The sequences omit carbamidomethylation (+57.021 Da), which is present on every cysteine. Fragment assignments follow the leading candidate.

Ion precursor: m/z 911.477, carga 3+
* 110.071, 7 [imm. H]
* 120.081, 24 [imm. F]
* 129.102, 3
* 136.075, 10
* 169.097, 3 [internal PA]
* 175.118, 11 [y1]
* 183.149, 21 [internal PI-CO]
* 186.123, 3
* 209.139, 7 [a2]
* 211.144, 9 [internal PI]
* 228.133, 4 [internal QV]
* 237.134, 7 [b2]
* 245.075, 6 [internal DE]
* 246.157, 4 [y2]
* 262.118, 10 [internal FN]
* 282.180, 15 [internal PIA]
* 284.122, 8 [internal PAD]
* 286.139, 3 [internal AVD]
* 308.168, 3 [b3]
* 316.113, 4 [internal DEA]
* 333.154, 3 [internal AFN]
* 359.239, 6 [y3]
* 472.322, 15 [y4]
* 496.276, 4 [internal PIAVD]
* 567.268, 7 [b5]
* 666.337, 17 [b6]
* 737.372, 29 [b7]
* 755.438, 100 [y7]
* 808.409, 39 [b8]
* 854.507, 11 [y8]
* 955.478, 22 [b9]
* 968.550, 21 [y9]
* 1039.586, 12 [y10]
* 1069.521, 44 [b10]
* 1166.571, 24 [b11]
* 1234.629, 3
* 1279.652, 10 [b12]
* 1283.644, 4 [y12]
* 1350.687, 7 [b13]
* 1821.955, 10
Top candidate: HVAMQVAAFNPIAVDEANVPADILAR
Match confidence: 0.99
Modified residues: none | Theoretical neutral mass: 2731.4116 Da | Explained intensity: 95% | Backbone bonds with an ion: 20 of 25 | Order not shown by the fragments: H1-V2, M4-Q5, D15-E16, P20-D22

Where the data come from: The peptides result from digestion with trypsin. The instrument used was Q Exactive. Fragments with a clear isotope pattern were recalculated as singly charged ions.